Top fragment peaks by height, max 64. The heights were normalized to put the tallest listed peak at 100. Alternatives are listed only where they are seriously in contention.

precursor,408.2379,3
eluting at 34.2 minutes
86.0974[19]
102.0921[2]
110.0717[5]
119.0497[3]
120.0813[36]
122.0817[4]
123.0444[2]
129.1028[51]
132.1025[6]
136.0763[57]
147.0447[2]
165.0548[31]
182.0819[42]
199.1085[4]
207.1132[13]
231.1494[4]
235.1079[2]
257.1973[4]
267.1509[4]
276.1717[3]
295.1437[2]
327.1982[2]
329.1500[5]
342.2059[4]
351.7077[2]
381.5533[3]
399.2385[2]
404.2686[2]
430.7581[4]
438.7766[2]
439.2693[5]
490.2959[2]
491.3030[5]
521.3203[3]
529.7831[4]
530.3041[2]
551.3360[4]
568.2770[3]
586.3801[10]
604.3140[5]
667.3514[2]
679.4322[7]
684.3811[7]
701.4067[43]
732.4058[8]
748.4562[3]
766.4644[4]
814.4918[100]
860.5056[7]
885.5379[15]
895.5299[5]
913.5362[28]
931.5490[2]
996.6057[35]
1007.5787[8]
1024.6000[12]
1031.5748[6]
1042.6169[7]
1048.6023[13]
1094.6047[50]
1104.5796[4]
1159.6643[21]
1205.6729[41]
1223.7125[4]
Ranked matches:
1) KSFKKKFFY [confident]
PTMs: none; Molecular formula: C63H91N13O12; Precursor mass error: +0.7 ppm; Explained intensity: 32%; Backbone bonds with an ion: 7 of 8; Precursor neutral mass: 1221.692 Da; Order not shown by the fragments: K6-F7
Fragment annotation:
120.0813	immonium F
136.0763	immonium Y
182.0819	y1
199.1085	b2-NH3
329.1500	y2
404.2686	internal-FKK
430.7581	y6^2
438.7766	b7-H2O^2
439.2693	b7-NH3^2
491.3030	b4
521.3203	b8^2
551.3360	internal-KKFF
604.3140	y4
732.4058	y5
860.5056	y6
1007.5787	y7
1024.6000	b8-NH3
1094.6047	y8

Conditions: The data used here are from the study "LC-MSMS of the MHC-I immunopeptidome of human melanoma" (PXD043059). The sample was obtained from Homo sapiens. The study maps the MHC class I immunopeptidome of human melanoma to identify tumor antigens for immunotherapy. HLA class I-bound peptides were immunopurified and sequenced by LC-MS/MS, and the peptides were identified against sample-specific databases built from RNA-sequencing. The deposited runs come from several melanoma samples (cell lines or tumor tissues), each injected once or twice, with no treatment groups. The sample: extract: MHC class I immunoprecipitated peptides. Protease: none. Recorded on orbitrap.